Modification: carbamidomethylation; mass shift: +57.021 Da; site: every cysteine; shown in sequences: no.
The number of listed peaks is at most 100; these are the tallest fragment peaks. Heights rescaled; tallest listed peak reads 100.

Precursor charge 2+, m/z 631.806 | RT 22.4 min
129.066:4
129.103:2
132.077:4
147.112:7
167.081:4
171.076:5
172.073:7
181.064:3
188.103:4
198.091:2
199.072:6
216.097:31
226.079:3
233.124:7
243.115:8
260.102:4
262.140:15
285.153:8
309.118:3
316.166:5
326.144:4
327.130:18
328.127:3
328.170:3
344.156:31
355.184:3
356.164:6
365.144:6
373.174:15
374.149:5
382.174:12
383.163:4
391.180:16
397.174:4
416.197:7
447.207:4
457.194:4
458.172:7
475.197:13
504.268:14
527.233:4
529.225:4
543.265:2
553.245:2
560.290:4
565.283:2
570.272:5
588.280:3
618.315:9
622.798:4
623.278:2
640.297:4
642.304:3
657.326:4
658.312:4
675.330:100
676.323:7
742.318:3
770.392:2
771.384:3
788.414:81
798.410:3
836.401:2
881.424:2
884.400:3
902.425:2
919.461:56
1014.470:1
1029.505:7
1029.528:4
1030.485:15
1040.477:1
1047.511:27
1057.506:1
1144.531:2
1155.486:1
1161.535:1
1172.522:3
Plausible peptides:
1. TNQMIGNIEDK (0.99)
Modified residues: none | Elemental formula: C51H87N15O20S | Intensity explained: 78% | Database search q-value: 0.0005 | Neutral mass: 1261.597 Da
Fragment matches: 129.103 [y1-H2O], 147.112 [y1], 172.073 [int. GN], 188.103 [a2], 198.091 [b2-H2O], 199.072 [b2-NH3], 216.097 [b2], 262.140 [y2], 285.153 [int. IGN], 316.166 [a3], 326.144 [b3-H2O], 327.130 [b3-NH3], 344.156 [b3], 373.174 [y3-H2O], 374.149 [y3-NH3], 391.180 [y3], 416.197 [int. MIGN], 458.172 [b4-NH3], 475.197 [b4], 504.268 [y4], 570.272 [b5-H2O], 588.280 [b5], 618.315 [y5], 622.798 [parent-H2O^2+], 657.326 [y6-H2O], 658.312 [y6-NH3], 675.330 [y6], 742.318 [b7-NH3], 770.392 [y7-H2O], 771.384 [y7-NH3], 788.414 [y7], 902.425 [y8-NH3], 919.461 [y8], 1029.505 [y9-H2O], 1030.485 [y9-NH3], 1047.511 [y9], 1144.531 [y10-NH3]

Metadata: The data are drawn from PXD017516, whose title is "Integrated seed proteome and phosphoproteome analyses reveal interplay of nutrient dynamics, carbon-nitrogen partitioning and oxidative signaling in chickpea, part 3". The material is from Cicer arietinum. enzyme=trypsin. The spectra were recorded on TripleTOF 6600.